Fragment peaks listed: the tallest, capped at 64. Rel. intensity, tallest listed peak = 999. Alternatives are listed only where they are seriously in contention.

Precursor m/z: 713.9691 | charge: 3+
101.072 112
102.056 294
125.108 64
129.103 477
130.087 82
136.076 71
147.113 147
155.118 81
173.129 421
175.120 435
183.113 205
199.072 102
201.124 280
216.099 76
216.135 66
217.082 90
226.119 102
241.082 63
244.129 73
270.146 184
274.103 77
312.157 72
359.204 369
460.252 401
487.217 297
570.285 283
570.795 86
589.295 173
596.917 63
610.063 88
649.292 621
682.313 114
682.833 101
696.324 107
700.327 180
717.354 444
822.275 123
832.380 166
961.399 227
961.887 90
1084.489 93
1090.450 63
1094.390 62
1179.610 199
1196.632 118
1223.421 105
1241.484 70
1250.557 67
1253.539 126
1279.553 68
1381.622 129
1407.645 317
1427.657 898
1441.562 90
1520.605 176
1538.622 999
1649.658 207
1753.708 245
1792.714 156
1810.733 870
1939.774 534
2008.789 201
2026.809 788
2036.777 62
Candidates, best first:
* LSEGSQPAEEEEDQETPSR with a sodium ion in place of a proton (+21.982 Da) (unlocalised) [0.90]
Protein match: Apoptotic chromatin condensation inducer in the nucleus (ACIN1, Q9UKV3)
Species: Homo sapiens
Precursor neutral mass: 2138.885 Da
Explained peaks:
101.072 112 imm(Q)
102.056 294 imm(E)
125.108 64 unknown
129.103 477 unknown
130.087 82 unknown
136.076 71 unknown
147.113 147 unknown
155.118 81 unknown
173.129 421 a2
175.120 435 y1
183.113 205 b2-H2O
199.072 102 internal-SE-H2O
201.124 280 b2
216.099 76 internal-SQ
216.135 66 unknown
217.082 90 internal-SE
226.119 102 internal-QP
241.082 63 unknown
244.129 73 unknown
270.146 184 unknown
274.103 77 internal-SEG
312.157 72 b3-H2O
359.204 369 y3
460.252 401 y4
487.217 297 unknown
570.285 283 unknown
570.795 86 unknown
589.295 173 y5
596.917 63 unknown
610.063 88 unknown
649.292 621 unknown
682.313 114 unknown
682.833 101 unknown
696.324 107 unknown
700.327 180 y6-NH3
717.354 444 y6
822.275 123 unknown
832.380 166 y7
961.399 227 unknown
961.887 90 y17-NH3 2+
1084.489 93 unknown
1090.450 63 unknown
1094.390 62 unknown
1179.610 199 unknown
1196.632 118 unknown
1223.421 105 unknown
1241.484 70 y10
1250.557 67 unknown
1253.539 126 unknown
1279.553 68 unknown
1381.622 129 unknown
1407.645 317 unknown
1427.657 898 unknown
1441.562 90 y12
1520.605 176 y13-H2O
1538.622 999 y13
1649.658 207 y14-NH3
1753.708 245 y15
1792.714 156 y16-H2O
1810.733 870 y16
1939.774 534 y17
2008.789 201 y18-H2O
2026.809 788 y18
2036.777 62 unknown

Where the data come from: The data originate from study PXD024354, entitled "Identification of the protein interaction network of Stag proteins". The material is from Homo sapiens. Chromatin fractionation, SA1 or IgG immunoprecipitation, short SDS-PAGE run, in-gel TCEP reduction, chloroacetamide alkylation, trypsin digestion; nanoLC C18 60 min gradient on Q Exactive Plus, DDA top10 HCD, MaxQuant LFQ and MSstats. Experimental condition: strain: HCT116 RAD21-mAID-mClover OsTIR1; material: chromatin-bound protein immunoprecipitate. Protease: trypsin. Charge deconvolution was applied to those fragments whose charge was readable.